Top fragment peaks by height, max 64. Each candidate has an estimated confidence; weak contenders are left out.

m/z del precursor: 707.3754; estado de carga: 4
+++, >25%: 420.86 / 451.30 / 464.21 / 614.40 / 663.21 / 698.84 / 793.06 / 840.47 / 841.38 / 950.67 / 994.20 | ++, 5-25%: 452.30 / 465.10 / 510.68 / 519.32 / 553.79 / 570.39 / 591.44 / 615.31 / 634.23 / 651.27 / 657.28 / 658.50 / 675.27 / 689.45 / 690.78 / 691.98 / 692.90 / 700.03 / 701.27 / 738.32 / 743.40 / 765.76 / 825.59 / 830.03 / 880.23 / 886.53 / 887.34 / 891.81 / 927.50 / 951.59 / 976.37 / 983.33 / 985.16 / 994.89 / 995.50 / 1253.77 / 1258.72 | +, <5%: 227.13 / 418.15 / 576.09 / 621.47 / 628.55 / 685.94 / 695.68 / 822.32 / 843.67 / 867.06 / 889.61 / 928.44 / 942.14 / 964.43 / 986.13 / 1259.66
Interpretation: K[+304.2071]HQELQAMQMELQSPEYK[+304.2071]
Conf.: 75%
Not ruled out: [+304.2071]-KHQELQAMQMELQSPEYK[+304.2071] (prob. 25%)
Taxon: Homo sapiens
Peak annotations (best match): 420.86 y4++; 451.30 y1; 452.30 y1 13C; 464.21 y5++; 553.79 b11+++; 570.39 b2; 614.40 y2; 615.31 y2 13C; 634.23 b13+++; 663.21 b14+++; 743.40 y3; 793.06 b17+++; 830.03 b11++; 840.47 y4; 841.38 y4 13C; 886.53 b12++; 927.50 y5; 928.44 y5 13C; 950.67 b13++; 985.16 b14-H2O++; 994.20 b14++

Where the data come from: Sample origin: Homo sapiens. Recorded for this sample: strain: neuroblastoma cell line expressing inducible ALK-BirA*; material: cells; extract: streptavidin pull-down of biotinylated proteins. Digested with trypsin. Fragmentation was carried out by CID, with Orbitrap Fusion Lumos as the instrument. Fragment m/z values are accurate only to about 0.5.